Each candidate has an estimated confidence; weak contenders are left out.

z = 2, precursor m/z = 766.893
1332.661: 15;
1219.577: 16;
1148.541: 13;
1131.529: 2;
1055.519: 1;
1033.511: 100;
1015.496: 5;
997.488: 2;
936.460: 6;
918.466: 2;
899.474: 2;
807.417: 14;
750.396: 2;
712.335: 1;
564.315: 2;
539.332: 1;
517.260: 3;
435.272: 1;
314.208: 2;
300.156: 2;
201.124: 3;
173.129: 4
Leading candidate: TVLADPEGWELFR (99%)
Modified residues: none; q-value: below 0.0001; From protein: p97 protein (BN1205_055600, B9QIN9); Protein's organism: Toxoplasma gondii; Residues whose order the peaks leave open: T1-V2, L11-R13
Fragment assignments: a2 (173.129), b2 (201.124), internal LAD (300.156), b3 (314.208), y3 (435.272), y8(2+) (517.260), y4 (564.315), internal PEGWEL (712.335), y5 (750.396), y6 (807.417), y7 (936.460), y8-H2O (1015.496), y8 (1033.511), y9 (1148.541), y10 (1219.577), y11 (1332.661)

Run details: The study covers Homo sapiens and Toxoplasma gondii RH. The sample: strain: RH AP2XII-1 mAID / AP2XI-2 mAID; material: infected human foreskin fibroblast cells; genotype: AP2XII-1 and AP2XI-2 conditional double knockdown (auxin-inducible degron); treatment: indole-3-acetic acid (AP2 depletion); time: 48 h; medium: DMEM with 10% fetal bovine serum. Digest: trypsin. Recorded on Q Exactive HF.